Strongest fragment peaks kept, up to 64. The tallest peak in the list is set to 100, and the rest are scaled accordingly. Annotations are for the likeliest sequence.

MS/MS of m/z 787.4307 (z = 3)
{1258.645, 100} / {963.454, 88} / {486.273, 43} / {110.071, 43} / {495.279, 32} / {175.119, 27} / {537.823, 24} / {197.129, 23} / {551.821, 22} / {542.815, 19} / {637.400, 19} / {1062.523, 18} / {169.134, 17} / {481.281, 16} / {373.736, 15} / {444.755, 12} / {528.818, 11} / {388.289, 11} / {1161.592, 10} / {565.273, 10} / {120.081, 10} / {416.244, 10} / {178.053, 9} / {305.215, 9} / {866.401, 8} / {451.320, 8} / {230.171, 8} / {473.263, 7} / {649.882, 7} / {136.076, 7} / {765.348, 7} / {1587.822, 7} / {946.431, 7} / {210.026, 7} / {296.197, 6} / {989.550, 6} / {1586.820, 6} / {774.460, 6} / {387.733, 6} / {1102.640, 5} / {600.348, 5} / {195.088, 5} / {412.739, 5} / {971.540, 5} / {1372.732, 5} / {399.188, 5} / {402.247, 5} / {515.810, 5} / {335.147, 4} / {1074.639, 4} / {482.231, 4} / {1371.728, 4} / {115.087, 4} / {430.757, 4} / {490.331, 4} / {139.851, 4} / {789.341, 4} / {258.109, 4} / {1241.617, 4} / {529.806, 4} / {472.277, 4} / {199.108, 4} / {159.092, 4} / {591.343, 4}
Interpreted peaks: y1 at 175.119, y4 at 565.273, y6 at 765.348, y7 at 866.401, y8 at 963.454, y8^2 at 482.231, y9 at 1062.523, y10 at 1161.592, y11 at 1258.645, y12 at 1371.728, y15 at 1586.820, b3 at 637.400, b4 at 774.460, b4^2 at 387.733, b5^2 at 416.244, b6^2 at 444.755, b7 at 989.550, b7^2 at 495.279, b8 at 1102.640, b8^2 at 551.821, b9^2 at 600.348, b10^2 at 649.882, y8-NH3 at 946.431, y11-NH3 at 1241.617, b7-H2O at 971.540, b7-H2O^2 at 486.273, b8-H2O^2 at 542.815, b9-H2O^2 at 591.343, a8 at 1074.639, internal PV-CO at 169.134, internal HG at 195.088, internal PV at 197.129, internal PT at 199.108, internal PVV at 296.197, internal PTAE at 399.188, internal GK(+304.21) at 490.331, imm. H at 110.071, imm. F at 120.081, whole tag at 305.215, y12 isotope at 1372.732, y15 isotope at 1587.822
Peptide candidates:
  FGK(+304.21)HGGTIPVVPTAEFQDR 0.99
Modifications: a TMTpro tag on K3
Elemental formula: C101[13C]7H167N27[15N]2O30
Calculated mass: 2359.2609 Da
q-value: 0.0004
Source protein: Glutamate dehydrogenase 1, mitochondrial (Glud1, P26443)
Stretches of unproven order: F1-K3, A14-E15, F16-D18

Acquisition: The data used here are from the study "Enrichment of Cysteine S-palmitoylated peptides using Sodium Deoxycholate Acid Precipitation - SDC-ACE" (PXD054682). Organisms in this study: Acyrthosiphon pisum and Mus musculus. Experimental condition: material: tissue membrane protein fraction (pooled TMT mix of six tissues); tmt channels: kidney, heart, brain, liver, brown adipose tissue, white adipose tissue (2 replicates each), tissue mixture; extract: SDC-ACE enriched de-palmitoylated peptides; method: TMTpro labelling, high pH RP fractionation, Orbitrap Exploris 480, HCD; fraction: high pH fraction 05. Enzyme: trypsin. Dissociation method: HCD.